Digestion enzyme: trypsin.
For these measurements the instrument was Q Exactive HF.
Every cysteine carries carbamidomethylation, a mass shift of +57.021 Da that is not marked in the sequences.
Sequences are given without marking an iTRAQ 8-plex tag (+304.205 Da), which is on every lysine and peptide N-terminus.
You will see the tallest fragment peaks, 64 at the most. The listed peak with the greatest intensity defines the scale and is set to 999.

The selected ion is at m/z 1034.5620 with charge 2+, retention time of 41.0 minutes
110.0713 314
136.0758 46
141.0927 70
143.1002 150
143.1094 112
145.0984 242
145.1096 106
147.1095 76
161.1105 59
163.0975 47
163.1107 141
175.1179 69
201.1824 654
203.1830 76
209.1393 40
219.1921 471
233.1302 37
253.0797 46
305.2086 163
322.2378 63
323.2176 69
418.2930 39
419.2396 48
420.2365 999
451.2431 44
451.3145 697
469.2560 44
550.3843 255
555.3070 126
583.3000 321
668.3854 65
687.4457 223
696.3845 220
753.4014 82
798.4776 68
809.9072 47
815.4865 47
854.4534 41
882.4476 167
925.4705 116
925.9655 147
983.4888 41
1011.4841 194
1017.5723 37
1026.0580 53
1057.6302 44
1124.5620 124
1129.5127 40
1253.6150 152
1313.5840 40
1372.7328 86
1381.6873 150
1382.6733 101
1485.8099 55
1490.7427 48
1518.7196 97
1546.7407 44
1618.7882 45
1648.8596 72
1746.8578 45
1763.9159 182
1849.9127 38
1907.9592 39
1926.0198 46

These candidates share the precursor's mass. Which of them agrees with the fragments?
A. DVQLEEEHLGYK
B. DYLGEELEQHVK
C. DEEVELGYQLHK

B, that is, DYLGEELEQHVK.

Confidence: 99%
Annotation: 110.0713 = imm H, 136.0758 = imm Y, 305.2086 = intact tag, 420.2365 = b1, 451.3145 = y1, 550.3843 = y2, 555.3070 = a2, 583.3000 = b2, 668.3854 = a3, 687.4457 = y3, 696.3845 = b3, 753.4014 = b4, 798.4776 = y4-NH3, 815.4865 = y4, 854.4534 = a5, 882.4476 = b5, 983.4888 = a6, 1011.4841 = b6, 1026.0580 = prec-NH3++, 1057.6302 = y6, 1124.5620 = b7, 1253.6150 = b8, 1372.7328 = y9, 1381.6873 = b9, 1485.8099 = y10, 1490.7427 = a10, 1518.7196 = b10, 1648.8596 = y11